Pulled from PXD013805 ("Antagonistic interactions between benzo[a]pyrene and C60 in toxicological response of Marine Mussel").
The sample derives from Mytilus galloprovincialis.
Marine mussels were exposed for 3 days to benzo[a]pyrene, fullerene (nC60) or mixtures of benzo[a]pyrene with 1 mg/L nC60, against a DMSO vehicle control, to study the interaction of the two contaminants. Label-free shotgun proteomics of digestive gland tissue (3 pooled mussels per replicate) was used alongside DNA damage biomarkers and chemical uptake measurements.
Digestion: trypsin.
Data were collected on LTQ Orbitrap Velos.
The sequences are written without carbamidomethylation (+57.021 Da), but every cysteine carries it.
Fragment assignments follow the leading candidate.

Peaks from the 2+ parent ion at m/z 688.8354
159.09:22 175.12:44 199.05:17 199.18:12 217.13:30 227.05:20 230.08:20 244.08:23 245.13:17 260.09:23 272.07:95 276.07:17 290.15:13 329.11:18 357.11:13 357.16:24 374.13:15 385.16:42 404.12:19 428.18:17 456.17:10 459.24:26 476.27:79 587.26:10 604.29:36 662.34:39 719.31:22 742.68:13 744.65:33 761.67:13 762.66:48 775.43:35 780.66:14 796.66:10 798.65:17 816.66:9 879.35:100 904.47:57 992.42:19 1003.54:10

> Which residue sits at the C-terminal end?
Arginine, symbol R.

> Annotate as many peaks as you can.
y1+ at 175.12 | y4+ at 476.27 | y5+ at 662.34 | y6+ at 775.43 | y7+ at 904.47 | y8+ at 1003.54 | b3+ at 260.09 | b4+ at 374.13 | y4-NH3+ at 459.24 | b4-NH3+ at 357.11 | b5-NH3+ at 456.17 | Imm-W at 159.09

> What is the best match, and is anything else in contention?
SGDNVELWPFGR (confidence 99%)

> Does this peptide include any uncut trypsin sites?
None present.

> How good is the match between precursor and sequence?
The calculated m/z comes out at 688.8333, for an error of +3.0 ppm.